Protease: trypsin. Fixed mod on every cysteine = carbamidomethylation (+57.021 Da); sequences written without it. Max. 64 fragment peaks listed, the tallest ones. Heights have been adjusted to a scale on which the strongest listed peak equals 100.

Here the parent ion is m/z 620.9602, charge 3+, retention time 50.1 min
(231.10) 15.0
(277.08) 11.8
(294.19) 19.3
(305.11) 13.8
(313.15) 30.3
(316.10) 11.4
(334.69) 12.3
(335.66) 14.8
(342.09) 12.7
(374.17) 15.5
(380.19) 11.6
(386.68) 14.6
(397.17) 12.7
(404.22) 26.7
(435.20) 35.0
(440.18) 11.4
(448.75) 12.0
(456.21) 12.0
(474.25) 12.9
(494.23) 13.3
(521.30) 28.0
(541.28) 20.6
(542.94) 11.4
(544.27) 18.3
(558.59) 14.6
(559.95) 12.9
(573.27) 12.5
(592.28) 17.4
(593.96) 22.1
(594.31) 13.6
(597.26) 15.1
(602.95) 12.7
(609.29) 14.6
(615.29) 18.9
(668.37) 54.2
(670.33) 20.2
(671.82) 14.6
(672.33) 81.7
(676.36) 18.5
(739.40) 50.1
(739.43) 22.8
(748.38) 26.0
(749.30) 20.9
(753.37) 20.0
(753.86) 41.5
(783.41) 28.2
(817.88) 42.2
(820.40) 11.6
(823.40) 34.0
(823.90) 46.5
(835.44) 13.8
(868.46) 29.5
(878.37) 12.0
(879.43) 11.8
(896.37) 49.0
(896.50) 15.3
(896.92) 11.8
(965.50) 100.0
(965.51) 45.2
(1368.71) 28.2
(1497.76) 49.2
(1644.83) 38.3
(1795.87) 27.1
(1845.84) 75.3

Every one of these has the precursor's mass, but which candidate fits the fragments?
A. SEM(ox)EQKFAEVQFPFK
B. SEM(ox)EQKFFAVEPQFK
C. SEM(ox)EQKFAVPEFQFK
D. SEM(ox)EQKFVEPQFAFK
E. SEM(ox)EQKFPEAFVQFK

Candidate E.

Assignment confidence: 99%
Ion assignments: 334.69 [y5++], 374.17 [internal FPE], 440.18 [b7-NH3++], 474.25 [y8-H2O++], 521.30 [y4], 597.26 [b10++], 615.29 [parent-NH3+++], 668.37 [y5], 672.33 [internal PEAFVQ], 676.36 [y11-NH3++], 739.40 [y6], 749.30 [b6], 868.46 [y7], 878.37 [b7-H2O], 896.37 [b7], 965.51 [y8], 1368.71 [y11], 1497.76 [y12], 1644.83 [y13]